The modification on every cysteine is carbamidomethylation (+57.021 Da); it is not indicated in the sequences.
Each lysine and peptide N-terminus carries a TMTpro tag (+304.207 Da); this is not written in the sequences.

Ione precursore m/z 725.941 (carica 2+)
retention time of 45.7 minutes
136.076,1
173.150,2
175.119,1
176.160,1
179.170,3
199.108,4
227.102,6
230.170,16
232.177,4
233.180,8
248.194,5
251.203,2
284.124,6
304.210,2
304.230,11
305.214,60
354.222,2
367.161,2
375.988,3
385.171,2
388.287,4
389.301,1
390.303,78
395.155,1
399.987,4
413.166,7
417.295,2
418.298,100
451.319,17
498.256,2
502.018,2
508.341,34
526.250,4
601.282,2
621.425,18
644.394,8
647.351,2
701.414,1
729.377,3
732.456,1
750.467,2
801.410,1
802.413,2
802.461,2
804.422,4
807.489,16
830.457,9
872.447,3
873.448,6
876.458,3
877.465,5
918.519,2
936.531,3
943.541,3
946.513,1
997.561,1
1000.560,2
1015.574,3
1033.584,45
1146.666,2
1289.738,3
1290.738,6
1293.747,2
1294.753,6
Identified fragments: y(1) +K (451.32); y(2) +G (508.34); y(3) +L (621.43); y(4) +E (750.47); y(5) +G (807.49); y(6) +E (936.53); y(7) +P (1033.58); b(1) +L (418.30); b(3) +PE (644.39); b(4) +G (701.41); b(5) +E (830.46); b(6) +L (943.54); b(7) +G (1000.56); y(4)-H2O (732.46); y(6)-H2O (918.52); y(7)-H2O (1015.57); a(1) (390.30); a(5) (802.46); int PE-CO (199.11); int PE (227.10); int PEG (284.12); int PEGE (413.17); int PEGEL (526.25); whole tag (305.21)
Peptide call: LPEGELGK (99%)
Mods: only the fixed ones; Backbone bonds with an ion: 7 of 7; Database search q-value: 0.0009; Source protein: Eukaryotic translation initiation factor 5A (Eif5a2, G3V7J7); Protein positions: 114-121; Organism: Rattus norvegicus; Measured neutral mass: 1449.867 Da

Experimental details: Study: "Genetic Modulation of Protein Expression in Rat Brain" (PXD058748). Origin (species): Rattus norvegicus. Sample conditions: material: whole brain. The digesting enzyme was trypsin. These are HCD spectra acquired on Orbitrap Fusion.